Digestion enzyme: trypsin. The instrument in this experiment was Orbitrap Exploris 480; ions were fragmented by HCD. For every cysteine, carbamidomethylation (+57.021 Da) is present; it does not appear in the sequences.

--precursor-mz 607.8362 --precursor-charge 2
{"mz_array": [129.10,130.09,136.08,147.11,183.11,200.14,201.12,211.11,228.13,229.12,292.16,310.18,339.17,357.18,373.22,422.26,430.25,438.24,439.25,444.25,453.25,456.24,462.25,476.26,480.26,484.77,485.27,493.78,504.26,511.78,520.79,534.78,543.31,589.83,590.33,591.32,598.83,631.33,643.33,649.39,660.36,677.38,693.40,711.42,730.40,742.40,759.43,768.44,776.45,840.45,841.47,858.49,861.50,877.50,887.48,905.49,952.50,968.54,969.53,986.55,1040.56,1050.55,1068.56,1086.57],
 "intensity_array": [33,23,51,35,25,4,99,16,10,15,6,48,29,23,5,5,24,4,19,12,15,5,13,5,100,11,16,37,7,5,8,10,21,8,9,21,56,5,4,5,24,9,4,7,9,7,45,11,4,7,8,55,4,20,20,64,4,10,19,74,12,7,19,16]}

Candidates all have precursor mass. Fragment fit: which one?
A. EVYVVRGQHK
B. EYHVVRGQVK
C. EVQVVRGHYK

The answer is C. Matches (b and y ions) = 8 for A, 4 for B and 18 for C.

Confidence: 0.99
Peak labels: 147.11 [y1]; 310.18 [y2]; 504.26 [y4]; 660.36 [y5]; 759.43 [y6]; 858.49 [y7]; 986.55 [y8]; 493.78 [y8(2+)]; 543.31 [y9(2+)]; 229.12 [b2]; 357.18 [b3]; 456.24 [b4]; 711.42 [b6]; 768.44 [b7]; 905.49 [b8]; 453.25 [b8(2+)]; 1068.56 [b9]; 534.78 [b9(2+)]; 129.10 [y1-H2O]; 130.09 [y1-NH3]; 292.16 [y2-H2O]; 643.33 [y5-NH3]; 742.40 [y6-NH3]; 841.47 [y7-NH3]; 969.53 [y8-NH3]; 485.27 [y8-NH3(2+)]; 211.11 [b2-H2O]; 339.17 [b3-H2O]; 438.24 [b4-H2O]; 693.40 [b6-H2O]; 887.48 [b8-H2O]; 444.25 [b8-H2O(2+)]; 1050.55 [b9-H2O]; 201.12 [a2]; 877.50 [a8]; 1040.56 [a9]; 598.83 [prec-H2O(2+)]; 200.14 [int(VQ-CO)]; 228.13 [int(VQ)]; 136.08 [immonium Y]